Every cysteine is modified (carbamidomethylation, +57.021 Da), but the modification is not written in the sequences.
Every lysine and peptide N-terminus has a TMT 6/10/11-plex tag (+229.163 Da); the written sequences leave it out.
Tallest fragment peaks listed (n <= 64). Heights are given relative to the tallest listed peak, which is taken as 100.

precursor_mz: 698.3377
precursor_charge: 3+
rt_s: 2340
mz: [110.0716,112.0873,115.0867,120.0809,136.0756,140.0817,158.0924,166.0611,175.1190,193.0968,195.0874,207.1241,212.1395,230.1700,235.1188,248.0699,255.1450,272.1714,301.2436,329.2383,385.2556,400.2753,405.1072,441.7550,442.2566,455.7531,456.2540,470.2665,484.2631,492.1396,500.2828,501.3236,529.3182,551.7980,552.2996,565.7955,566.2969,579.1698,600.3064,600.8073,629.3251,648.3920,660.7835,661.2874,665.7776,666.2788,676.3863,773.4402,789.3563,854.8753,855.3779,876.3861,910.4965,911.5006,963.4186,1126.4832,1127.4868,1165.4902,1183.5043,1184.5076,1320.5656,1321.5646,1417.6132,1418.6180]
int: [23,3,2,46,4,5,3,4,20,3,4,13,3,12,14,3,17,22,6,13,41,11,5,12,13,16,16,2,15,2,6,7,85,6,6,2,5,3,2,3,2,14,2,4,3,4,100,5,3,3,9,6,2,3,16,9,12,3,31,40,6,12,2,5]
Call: VAEFPHGYSSCEDIPR [99%]
Modified residues: only the fixed ones | Formula: C89[13C]4H138N23[15N]O29S | Calculated monoisotopic mass: 2091.9887 Da | Error: +1.2 ppm | Bonds covered: 15 of 15 | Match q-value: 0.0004 | Order not shown by the fragments: none
Explained peaks:
110.0716 → H immonium
112.0873 → R-NH3 immonium
120.0809 → F immonium
136.0756 → Y immonium
158.0924 → y1-NH3
175.1190 → y1
195.0874 → internal HG
207.1241 → internal PH-CO
230.1700 → cleaved tag
235.1188 → internal PH
248.0699 → internal SC
255.1450 → y2-NH3
272.1714 → y2
301.2436 → a1
329.2383 → b1
385.2556 → y3
400.2753 → b2
405.1072 → internal CED
455.7531 → b6++
456.2540 → b6++ 13C
484.2631 → b7++
492.1396 → internal SCED
500.2828 → y4
501.3236 → a3
529.3182 → b3
565.7955 → b8++
600.3064 → b9-H2O++
600.8073 → b9-H2O++ 13C
629.3251 → y5
648.3920 → a4
660.7835 → y11++
676.3863 → b4
773.4402 → b5
789.3563 → y6
854.8753 → b13++
876.3861 → y7
910.4965 → b6
963.4186 → y8
1126.4832 → y9
1127.4868 → y9 13C
1165.4902 → y10-H2O
1183.5043 → y10
1184.5076 → y10 13C
1320.5656 → y11
1417.6132 → y12

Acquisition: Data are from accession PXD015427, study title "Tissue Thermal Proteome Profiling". The sample originates from Rattus norvegicus. Proteolysis: trypsin. Note that the data were acquired on Q Exactive with HCD fragmentation.